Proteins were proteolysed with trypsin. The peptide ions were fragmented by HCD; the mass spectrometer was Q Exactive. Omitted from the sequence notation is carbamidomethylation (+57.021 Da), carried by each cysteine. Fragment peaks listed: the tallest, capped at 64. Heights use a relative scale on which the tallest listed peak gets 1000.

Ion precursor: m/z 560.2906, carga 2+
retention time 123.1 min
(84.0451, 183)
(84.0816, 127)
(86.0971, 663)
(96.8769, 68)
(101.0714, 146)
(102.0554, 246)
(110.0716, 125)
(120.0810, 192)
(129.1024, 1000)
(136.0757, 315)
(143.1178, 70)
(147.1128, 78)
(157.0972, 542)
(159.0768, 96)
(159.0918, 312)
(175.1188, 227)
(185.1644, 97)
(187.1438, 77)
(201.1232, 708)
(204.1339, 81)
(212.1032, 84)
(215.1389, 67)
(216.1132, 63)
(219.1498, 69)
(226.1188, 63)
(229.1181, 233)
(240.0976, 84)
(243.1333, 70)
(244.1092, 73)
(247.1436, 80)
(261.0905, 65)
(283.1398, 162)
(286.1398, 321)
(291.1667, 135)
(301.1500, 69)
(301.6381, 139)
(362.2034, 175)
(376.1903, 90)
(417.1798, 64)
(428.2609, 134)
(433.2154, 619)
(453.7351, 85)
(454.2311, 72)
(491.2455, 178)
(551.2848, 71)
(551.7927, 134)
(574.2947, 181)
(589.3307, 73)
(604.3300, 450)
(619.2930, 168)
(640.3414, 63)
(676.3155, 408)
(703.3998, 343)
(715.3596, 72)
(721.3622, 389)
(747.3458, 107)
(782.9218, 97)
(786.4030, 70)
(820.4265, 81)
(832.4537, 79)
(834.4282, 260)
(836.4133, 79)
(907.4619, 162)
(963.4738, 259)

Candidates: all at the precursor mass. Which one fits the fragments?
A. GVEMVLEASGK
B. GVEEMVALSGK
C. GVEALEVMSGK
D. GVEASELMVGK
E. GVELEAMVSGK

A = GVEMVLEASGK. Matched b and y ions per candidate: 11 for A, 7 for B, 7 for C, 6 for D and 8 for E.

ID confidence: 0.99
Fragment annotation: a2 (129.10), imm L/I (86.10), b2 (157.10), y6 (604.33), y7 (703.40), b3 (286.14), y9 (963.47), imm E (102.06), imm E-18 (84.05), y5 (491.25), y4 (362.20), y3 (291.17), imm K-17 (84.08), y2 (204.13), y1 (147.11), precursor-18^2 (551.28), b4 (417.18)